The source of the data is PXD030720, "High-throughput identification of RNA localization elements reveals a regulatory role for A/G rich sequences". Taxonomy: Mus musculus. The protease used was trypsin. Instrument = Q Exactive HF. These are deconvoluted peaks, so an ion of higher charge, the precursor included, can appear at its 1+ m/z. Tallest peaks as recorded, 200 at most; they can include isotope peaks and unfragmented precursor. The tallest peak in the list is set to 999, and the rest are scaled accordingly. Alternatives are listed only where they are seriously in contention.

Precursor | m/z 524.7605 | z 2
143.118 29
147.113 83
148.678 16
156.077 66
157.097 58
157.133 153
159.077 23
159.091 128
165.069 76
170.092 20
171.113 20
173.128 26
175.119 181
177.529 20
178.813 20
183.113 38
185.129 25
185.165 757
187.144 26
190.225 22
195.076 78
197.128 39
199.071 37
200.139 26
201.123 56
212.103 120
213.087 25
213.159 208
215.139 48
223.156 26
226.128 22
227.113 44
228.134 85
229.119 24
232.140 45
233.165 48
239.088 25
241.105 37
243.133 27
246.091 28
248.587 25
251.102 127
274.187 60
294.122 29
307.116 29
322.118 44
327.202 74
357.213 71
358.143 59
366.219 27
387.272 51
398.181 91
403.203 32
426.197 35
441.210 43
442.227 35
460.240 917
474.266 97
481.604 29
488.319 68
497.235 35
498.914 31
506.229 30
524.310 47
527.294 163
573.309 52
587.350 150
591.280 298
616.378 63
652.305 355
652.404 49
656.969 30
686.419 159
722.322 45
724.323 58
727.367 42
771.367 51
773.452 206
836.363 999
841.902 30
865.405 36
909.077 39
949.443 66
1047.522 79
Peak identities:
  147.113 y1
  460.240 y4
  591.280 y5
  722.322 y6
  836.363 y7
  949.443 y8
  213.159 b2
  327.202 b3
  442.227 y4-H2O
  185.165 a2
  200.139 int(LN-CO)
  228.134 int(LN)
  246.091 int(NM)
Top hit: VLNMMPSEK
Confidence: 0.99
Elemental formula: C44H77N11O14S2
Monoisotopic mass: 1047.5093 Da
Error: -2.7 ppm
Bonds covered: 6 of 8
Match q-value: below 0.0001
Source protein: Tudor-interacting repair regulator protein (Nudt16l1, Q8VHN8)
Protein's organism: Mus musculus